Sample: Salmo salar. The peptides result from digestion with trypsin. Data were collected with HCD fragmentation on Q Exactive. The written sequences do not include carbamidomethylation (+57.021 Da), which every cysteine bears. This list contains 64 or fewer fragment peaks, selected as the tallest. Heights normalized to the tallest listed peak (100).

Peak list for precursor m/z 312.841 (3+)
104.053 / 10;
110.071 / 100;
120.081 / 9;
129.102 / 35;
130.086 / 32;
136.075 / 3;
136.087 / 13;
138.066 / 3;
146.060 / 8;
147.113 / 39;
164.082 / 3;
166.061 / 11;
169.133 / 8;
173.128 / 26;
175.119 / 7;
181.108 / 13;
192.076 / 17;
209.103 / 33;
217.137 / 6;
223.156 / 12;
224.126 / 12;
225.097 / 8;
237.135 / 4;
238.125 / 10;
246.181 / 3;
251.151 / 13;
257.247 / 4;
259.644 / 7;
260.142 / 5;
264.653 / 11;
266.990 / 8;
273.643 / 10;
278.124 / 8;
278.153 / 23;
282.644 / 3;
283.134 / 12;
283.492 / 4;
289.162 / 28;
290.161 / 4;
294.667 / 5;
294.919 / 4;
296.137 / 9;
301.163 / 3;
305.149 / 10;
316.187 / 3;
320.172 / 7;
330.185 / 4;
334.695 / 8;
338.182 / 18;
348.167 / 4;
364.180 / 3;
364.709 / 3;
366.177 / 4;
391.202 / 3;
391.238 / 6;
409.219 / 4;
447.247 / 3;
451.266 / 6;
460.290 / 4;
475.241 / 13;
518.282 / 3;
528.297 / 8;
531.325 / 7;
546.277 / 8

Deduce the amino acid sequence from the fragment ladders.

Precursor at m/z 312.841 and 3+, hence neutral mass 935.501 Da.

Stepping through the y ions from the C-terminus, beginning from water plus a proton (19.018):
y1 147.113: +128.095 = K
y2 278.153: +131.040 = M
y3 391.238: +113.085 = L/I
y4 528.297: +137.059 = H
Beyond the last y ion, up to the whole peptide (MH+): 408.21 = an unread stretch

b ladder, read from the N-terminal end, beginning with a proton (1.007):
b2 209.103: +208.096 = a mass that would fit A + H
b3 296.137: +87.034 = S
b4 409.219: +113.082 = L/I
b5 546.277: +137.058 = H
Delta mass, final b ion to full peptide (MH+ minus water): 372.22 = an unread stretch

Reading, N- to C-terminus: [208.096 Da]SLHLMK (unresolved stretches are given as masses). Read L as L or I.

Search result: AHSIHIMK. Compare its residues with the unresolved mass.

The gap of 208.096 is AH, calculated 208.096.
Whole peptide: calculated 935.501 Da, measured 935.501.

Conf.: 99%
Peak annotations: y1 +K = 147.113, y2 +M = 278.153, y3 +I = 391.238, y4 +H = 528.297, y4(2+) = 264.653, y6(2+) +SI = 364.709, y7(3+) +H = 289.162, b2 +AH = 209.103, b3 +S = 296.137, b4 +I = 409.219, b5 +H = 546.277, b5(2+) = 273.643, b6(2+) +I = 330.185, y1-H2O = 129.102, y1-NH3 = 130.086, y2-H2O = 260.142, b3-H2O = 278.124, a2 = 181.108, a5 = 518.282, internal IH-CO = 223.156, internal HS = 225.097, internal IH = 251.151, internal HSI-H2O = 320.172, internal HSI = 338.182, internal SIHI = 451.266, internal HSIH = 475.241, immonium M = 104.053, immonium H = 110.071